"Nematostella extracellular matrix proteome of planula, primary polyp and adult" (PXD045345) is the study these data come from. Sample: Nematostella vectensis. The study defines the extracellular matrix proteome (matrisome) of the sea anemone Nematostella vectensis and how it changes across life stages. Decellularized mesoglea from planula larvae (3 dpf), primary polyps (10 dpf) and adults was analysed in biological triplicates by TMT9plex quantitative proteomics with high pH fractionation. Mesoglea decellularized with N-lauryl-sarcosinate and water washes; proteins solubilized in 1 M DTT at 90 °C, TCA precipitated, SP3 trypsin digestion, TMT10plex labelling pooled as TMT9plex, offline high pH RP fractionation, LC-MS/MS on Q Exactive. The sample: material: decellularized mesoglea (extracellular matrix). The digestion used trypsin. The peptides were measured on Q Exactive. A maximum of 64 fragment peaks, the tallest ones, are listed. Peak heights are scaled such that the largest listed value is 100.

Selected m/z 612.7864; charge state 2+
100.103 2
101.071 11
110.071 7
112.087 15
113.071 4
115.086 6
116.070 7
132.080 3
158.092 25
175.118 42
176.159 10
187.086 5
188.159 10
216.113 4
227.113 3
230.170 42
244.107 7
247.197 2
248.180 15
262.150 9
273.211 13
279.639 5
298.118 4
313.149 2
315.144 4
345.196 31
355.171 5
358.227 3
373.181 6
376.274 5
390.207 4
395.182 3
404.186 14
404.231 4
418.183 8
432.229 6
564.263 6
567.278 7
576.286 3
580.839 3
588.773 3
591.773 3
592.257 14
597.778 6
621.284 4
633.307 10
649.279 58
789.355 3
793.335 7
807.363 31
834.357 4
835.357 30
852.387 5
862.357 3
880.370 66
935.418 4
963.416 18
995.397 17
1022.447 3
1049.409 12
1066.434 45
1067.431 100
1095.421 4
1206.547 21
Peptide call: [+229.1629]-DSC[+57.0215]GWQSR - 99%
Theoretical neutral mass: 1223.5556 Da
Error: +2.2 ppm
Intensity explained: 56%
Peak labels: 101.07 (imm Q); 112.09 (imm R-NH3); 158.09 (y1-NH3); 175.12 (y1); 216.11 (int. GW-CO); 230.17 (cleaved tag); 244.11 (int. GW); 262.15 (y2); 279.64 (y4-H2O++); 315.14 (int. WQ); 345.20 (b1); 373.18 (y3-NH3); 390.21 (y3); 404.23 (a2); 432.23 (b2); 564.26 (a3); 576.29 (y4); 592.26 (b3); 621.28 (a4); 633.31 (y5); 649.28 (b4); 793.34 (y6); 807.36 (a5); 835.36 (b5); 862.36 (y7-H2O); 880.37 (y7); 935.42 (a6); 963.42 (b6)